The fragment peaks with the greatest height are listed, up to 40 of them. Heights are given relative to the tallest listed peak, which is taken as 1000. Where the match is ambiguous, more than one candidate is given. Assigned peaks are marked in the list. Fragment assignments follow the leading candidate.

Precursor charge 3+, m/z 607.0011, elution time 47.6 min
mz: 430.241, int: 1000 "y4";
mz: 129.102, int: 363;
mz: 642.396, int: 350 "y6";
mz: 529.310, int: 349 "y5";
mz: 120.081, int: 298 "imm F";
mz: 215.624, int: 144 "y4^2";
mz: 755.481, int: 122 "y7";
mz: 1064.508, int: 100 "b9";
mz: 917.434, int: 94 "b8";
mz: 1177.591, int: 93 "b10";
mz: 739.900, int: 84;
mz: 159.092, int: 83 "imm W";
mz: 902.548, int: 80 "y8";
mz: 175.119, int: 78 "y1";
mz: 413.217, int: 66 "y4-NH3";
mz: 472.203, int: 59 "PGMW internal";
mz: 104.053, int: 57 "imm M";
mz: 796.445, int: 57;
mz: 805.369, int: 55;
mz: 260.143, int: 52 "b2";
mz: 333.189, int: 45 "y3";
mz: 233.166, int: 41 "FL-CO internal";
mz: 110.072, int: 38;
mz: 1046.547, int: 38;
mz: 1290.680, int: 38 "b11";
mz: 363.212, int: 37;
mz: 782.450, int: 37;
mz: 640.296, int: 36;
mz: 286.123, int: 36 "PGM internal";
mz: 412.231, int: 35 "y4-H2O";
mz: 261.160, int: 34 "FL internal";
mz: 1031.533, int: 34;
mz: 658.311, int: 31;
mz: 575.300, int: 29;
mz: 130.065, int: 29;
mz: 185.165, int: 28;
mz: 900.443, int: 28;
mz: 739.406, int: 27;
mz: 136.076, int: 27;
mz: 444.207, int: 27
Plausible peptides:
#1 MKPGMWSVFLLVPTGR (confidence 0.99)
Monoisotopic mass: 1817.9685 Da
Mass error: +7.1 ppm
Bonds covered: 8 of 15
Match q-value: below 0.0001
Organism: Akkermansia muciniphila

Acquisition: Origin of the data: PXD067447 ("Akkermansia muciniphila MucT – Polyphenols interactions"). The sample analysed here came from Akkermansia muciniphila ATCC BAA-835. The sample: strain: MucT (ATCC BAA-835); material: cells; medium: basal medium; treatment: vehicle control; time: 12 h. Proteins were proteolysed with trypsin. The instrument was Orbitrap Exploris 480, and the fragmentation method was HCD.